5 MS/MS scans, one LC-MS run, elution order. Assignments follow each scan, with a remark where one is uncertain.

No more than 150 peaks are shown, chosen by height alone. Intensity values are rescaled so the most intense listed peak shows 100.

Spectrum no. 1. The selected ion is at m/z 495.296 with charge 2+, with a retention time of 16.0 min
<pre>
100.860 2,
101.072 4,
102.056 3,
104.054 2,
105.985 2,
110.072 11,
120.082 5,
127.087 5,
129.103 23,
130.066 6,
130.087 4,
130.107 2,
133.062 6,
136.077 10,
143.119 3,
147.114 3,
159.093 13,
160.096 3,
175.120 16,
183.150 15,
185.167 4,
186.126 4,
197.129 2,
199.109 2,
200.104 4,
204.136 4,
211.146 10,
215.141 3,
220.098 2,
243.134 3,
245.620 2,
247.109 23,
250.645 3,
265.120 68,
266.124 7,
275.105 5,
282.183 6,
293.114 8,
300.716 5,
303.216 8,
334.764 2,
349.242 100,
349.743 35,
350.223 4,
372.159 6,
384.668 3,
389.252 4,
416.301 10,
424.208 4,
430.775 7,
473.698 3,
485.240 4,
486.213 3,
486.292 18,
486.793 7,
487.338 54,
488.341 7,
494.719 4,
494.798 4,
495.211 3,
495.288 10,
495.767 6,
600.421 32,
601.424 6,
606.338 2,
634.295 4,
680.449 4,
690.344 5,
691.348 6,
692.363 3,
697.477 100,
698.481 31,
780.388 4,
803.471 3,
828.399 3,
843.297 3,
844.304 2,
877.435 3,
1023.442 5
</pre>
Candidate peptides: {"EYPLAIKR": "99%"}
Protein match: NADH-quinone oxidoreductase subunit F (C3Y92_00835, A0A4P6HFD4)
Specificity: one end was not made by the enzyme
Ion assignments:
| m/z | ion |
|---|---|
| 175.12 | y1 |
| 303.22 | y2 |
| 416.30 | y3 |
| 487.34 | y4 |
| 600.42 | y5 |
| 300.72 | y5 2+ |
| 697.48 | y6 |
| 349.24 | y6 2+ |
| 430.78 | y7 2+ |
| 293.11 | b2 |
| 680.45 | y6-NH3 |
| 275.11 | b2-H2O |
| 372.16 | b3-H2O |
| 485.24 | b4-H2O |
| 102.06 | a1 |
| 265.12 | a2 |
| 486.29 | p-H2O 2+ |
| 183.15 | int PL-CO |
| 211.15 | int PL |
| 282.18 | int PLA |
| 136.08 | immonium Y |
| 266.12 | a2 isotope |
| 349.74 | y6 2+ isotope |
| 486.79 | p-H2O 2+ isotope |
| 488.34 | y4 isotope |
| 601.42 | y5 isotope |
| 698.48 | y6 isotope |

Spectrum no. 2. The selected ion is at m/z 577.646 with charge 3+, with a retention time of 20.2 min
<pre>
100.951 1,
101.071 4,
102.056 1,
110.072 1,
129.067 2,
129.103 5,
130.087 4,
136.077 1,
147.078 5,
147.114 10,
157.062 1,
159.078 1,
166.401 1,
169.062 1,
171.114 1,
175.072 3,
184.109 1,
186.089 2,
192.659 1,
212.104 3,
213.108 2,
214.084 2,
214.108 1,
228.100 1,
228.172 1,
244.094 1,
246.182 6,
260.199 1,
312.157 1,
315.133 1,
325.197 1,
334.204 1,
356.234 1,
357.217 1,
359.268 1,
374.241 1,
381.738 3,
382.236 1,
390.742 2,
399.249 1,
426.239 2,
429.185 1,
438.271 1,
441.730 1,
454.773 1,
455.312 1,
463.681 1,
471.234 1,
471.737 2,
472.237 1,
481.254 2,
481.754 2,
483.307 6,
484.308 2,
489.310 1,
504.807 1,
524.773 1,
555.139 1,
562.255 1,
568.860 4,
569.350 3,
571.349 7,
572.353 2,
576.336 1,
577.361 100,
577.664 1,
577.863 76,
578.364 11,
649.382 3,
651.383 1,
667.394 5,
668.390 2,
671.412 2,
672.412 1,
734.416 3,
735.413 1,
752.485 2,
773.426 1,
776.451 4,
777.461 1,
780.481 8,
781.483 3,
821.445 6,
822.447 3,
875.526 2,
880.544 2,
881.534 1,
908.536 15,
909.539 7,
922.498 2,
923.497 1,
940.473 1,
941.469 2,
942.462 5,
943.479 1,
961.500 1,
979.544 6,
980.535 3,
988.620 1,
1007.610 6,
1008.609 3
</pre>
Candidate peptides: {"GQDQNAQLVSLSDKVK with an M+1 precursor": "99%"}
Protein match: Peptidase M24 (C3Y92_11490, A0A4P6I1X4)
Ion assignments:
| m/z | ion |
|---|---|
| 147.11 | y1 |
| 246.18 | y2 |
| 489.31 | y4 |
| 776.45 | y7 |
| 875.53 | y8 |
| 438.27 | y8 2+ |
| 988.62 | y9 |
| 651.38 | y12 2+ |
| 186.09 | b2 |
| 429.19 | b4 |
| 129.10 | y1-H2O |
| 130.09 | y1-NH3 |
| 228.17 | y2-H2O |
| 671.41 | y6-H2O |
| 169.06 | b2-NH3 |
| 101.07 | immonium Q |
| 672.41 | y6-H2O isotope |
| 777.46 | y7 isotope |

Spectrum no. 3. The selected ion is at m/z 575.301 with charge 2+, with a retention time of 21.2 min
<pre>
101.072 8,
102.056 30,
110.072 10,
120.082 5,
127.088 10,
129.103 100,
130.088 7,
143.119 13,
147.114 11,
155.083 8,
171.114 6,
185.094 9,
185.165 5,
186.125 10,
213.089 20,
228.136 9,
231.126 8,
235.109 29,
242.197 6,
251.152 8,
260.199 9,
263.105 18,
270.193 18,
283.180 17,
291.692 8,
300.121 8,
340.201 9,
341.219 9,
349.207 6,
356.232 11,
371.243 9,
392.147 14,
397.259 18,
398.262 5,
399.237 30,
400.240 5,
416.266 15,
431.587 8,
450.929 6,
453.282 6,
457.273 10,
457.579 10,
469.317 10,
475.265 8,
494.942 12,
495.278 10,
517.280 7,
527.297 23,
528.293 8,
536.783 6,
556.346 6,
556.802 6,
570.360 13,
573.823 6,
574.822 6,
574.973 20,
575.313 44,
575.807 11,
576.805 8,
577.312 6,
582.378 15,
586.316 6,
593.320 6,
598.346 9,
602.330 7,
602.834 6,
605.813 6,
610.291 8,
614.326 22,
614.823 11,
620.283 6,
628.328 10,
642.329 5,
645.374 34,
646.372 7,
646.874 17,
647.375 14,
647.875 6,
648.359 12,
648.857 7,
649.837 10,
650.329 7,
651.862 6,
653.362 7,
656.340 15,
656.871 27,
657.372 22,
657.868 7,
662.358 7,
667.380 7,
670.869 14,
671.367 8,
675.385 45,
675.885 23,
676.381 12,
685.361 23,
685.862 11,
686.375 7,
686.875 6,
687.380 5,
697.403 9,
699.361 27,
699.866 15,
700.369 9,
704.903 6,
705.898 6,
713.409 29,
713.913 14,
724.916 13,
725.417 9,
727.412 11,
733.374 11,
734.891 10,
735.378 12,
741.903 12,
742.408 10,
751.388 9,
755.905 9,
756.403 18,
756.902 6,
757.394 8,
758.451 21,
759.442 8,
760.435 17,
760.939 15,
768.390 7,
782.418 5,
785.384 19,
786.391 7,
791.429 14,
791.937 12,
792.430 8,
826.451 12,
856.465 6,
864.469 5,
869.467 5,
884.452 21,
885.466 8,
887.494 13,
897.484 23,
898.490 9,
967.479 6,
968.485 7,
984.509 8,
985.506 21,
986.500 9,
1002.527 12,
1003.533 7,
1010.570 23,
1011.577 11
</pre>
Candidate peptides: {"DFELGLGDRK": "75%"}
Ion assignments:
| m/z | ion |
|---|---|
| 147.11 | y1 |
| 475.27 | y4 |
| 645.37 | y6 |
| 758.45 | y7 |
| 887.49 | y8 |
| 263.11 | b2 |
| 392.15 | b3 |
| 129.10 | y1-H2O |
| 130.09 | y1-NH3 |
| 235.11 | a2 |
| 102.06 | immonium E |
| 120.08 | immonium F |
| 646.37 | y6 isotope |

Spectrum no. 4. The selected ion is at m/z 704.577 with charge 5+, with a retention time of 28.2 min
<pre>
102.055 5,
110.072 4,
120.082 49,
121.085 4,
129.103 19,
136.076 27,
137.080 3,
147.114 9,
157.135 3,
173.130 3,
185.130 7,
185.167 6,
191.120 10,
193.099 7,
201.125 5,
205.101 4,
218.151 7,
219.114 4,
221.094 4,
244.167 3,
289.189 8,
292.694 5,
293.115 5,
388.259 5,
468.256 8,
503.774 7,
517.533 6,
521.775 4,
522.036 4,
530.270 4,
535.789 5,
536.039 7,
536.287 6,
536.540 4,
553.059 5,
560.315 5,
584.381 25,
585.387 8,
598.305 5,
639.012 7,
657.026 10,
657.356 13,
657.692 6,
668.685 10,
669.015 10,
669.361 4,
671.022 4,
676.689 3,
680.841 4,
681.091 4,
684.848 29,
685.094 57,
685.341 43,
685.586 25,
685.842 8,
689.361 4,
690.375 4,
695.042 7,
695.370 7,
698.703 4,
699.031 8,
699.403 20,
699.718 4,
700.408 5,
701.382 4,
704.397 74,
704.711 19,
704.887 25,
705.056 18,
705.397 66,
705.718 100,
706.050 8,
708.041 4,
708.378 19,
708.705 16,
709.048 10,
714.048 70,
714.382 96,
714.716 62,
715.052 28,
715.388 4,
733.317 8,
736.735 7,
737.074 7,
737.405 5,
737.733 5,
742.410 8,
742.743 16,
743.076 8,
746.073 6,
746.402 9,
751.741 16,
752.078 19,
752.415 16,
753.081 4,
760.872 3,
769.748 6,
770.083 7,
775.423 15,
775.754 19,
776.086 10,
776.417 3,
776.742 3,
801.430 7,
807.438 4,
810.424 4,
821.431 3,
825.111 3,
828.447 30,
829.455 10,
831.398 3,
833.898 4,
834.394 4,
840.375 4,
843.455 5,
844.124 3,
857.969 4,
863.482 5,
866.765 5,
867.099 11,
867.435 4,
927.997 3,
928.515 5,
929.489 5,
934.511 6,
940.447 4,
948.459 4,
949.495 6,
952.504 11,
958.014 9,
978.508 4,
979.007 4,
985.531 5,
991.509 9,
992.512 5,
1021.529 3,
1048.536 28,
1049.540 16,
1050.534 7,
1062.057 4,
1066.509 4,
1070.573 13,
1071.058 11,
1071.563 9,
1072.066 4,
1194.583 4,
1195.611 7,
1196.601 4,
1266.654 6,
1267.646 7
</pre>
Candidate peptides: {"LAVKN[+0.9840]GVHDALKDHLIENNGIAFGYEDPVVAAK": "85%"}
Protein match: Large ribosomal subunit protein uL10 (rplJ, A0A4P6HP54)
Ion assignments:
| m/z | ion |
|---|---|
| 147.11 | y1 |
| 218.15 | y2 |
| 289.19 | y3 |
| 388.26 | y4 |
| 244.17 | y5 2+ |
| 584.38 | y6 |
| 292.69 | y6 2+ |
| 699.40 | y7 |
| 828.45 | y8 |
| 991.51 | y9 |
| 1048.54 | y10 |
| 1195.61 | y11 |
| 598.31 | y11 2+ |
| 1266.65 | y12 |
| 690.38 | y13 2+ |
| 185.13 | b2 |
| 468.26 | b9 2+ |
| 503.77 | b10 2+ |
| 560.32 | b11 2+ |
| 863.48 | b16 2+ |
| 657.03 | b18 3+ |
| 695.04 | b19 3+ |
| 1070.57 | b20 2+ |
| 714.05 | b20 3+ |
| 751.74 | b21 3+ |
| 775.42 | b22 3+ |
| 843.46 | b24 3+ |
| 129.10 | y1-H2O |
| 201.13 | y2-NH3 |
| 1062.06 | b20-NH3 2+ |
| 157.14 | a2 |
| 191.12 | int AF-CO |
| 193.10 | int GY-CO |
| 205.10 | int FG |
| 219.11 | int AF |
| 221.09 | int GY |
| 293.12 | int YE |
| 102.06 | immonium E |
| 110.07 | immonium H |
| 120.08 | immonium F |
| 136.08 | immonium Y |
| 121.09 | immonium F isotope |
| 137.08 | immonium Y isotope |
| 585.39 | y6 isotope |
| 657.36 | b18 3+ isotope |
| 657.69 | b18 3+ 2nd isotope |
| 695.37 | b19 3+ isotope |
| 700.41 | y7 isotope |
| 714.38 | b20 3+ isotope |
| 714.72 | b20 3+ 2nd isotope |
| 715.05 | b20 3+ 3rd isotope |
| 752.08 | b21 3+ isotope |
| 752.42 | b21 3+ 2nd isotope |
| 775.75 | b22 3+ isotope |
| 776.09 | b22 3+ 2nd isotope |
| 776.42 | b22 3+ 3rd isotope |
| 829.46 | y8 isotope |
| 992.51 | y9 isotope |
| 1049.54 | y10 isotope |
| 1050.53 | y10 2nd isotope |

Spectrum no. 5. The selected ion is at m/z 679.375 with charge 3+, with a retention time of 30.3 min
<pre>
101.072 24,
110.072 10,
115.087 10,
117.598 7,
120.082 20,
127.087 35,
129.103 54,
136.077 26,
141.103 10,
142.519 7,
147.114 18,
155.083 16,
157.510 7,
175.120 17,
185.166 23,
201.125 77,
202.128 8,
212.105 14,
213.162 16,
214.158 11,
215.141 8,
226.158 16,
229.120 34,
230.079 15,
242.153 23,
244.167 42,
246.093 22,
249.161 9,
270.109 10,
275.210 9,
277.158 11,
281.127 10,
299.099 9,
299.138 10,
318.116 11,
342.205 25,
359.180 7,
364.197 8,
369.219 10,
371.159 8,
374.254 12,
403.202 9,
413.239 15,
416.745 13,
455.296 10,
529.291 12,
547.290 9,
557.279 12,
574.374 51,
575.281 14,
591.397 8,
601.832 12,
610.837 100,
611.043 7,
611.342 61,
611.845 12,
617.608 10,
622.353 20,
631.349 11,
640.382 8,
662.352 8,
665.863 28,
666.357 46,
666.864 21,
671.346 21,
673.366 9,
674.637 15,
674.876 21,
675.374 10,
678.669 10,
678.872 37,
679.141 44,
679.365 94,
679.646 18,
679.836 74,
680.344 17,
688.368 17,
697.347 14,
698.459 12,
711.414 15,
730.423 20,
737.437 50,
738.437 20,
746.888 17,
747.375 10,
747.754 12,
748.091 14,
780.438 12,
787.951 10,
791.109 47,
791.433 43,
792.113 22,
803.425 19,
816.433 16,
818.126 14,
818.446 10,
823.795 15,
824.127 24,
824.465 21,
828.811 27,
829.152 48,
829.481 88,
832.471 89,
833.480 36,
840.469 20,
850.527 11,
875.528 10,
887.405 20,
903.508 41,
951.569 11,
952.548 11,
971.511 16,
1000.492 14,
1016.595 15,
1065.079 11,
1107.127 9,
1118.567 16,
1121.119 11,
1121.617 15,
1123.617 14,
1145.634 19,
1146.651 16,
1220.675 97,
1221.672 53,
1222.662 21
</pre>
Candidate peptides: {"GPGSYIIQPGDTLYSIAKR": "90%"}
Protein match: LysM domain-containing protein (C3Y92_01090, A0A4P6HG40)
Specificity: one end was not made by the enzyme
Ion assignments:
| m/z | ion |
|---|---|
| 175.12 | y1 |
| 374.25 | y3 |
| 574.37 | y5 |
| 737.44 | y6 |
| 369.22 | y6 2+ |
| 850.53 | y7 |
| 951.57 | y8 |
| 1123.62 | y10 |
| 1220.68 | y11 |
| 610.84 | y11 2+ |
| 674.88 | y12 2+ |
| 787.95 | y14 2+ |
| 155.08 | b2 |
| 212.11 | b3 |
| 299.14 | b4 |
| 575.28 | b6 |
| 688.37 | b7 |
| 816.43 | b8 |
| 601.83 | y11-H2O 2+ |
| 665.86 | y12-H2O 2+ |
| 666.36 | y12-NH3 2+ |
| 281.13 | b4-H2O |
| 557.28 | b6-H2O |
| 127.09 | a2 |
| 547.29 | a6 |
| 673.37 | p-H2O 3+ |
| 270.11 | int PGD |
| 371.16 | int PGDT |
| 631.35 | int PGSYII |
| 101.07 | immonium Q |
| 136.08 | immonium Y |
| 611.34 | y11 2+ isotope |
| 611.85 | y11 2+ 2nd isotope |
| 666.86 | y12-NH3 2+ isotope |
| 675.37 | y12 2+ isotope |
| 738.44 | y6 isotope |
| 1221.67 | y11 isotope |

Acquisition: Mid-exponential cells pelleted, sonicated, reduced (DTT), urea-denatured, acrylamide-alkylated, protein aggregation capture on magnetic beads, on-bead trypsin digestion, C8 cleanup; label-free nLC-MS/MS on Orbitrap Exploris 480. Conditions of this sample: material: cells; genotype: wild type; treatment: electron donor: ethanol; dose: 20 mM; medium: sulfate basal medium with cobalt and vitamin B12; time: mid-exponential phase. Digestion was done with trypsin. Spectra from Orbitrap Exploris 480, fragmentation method HCD.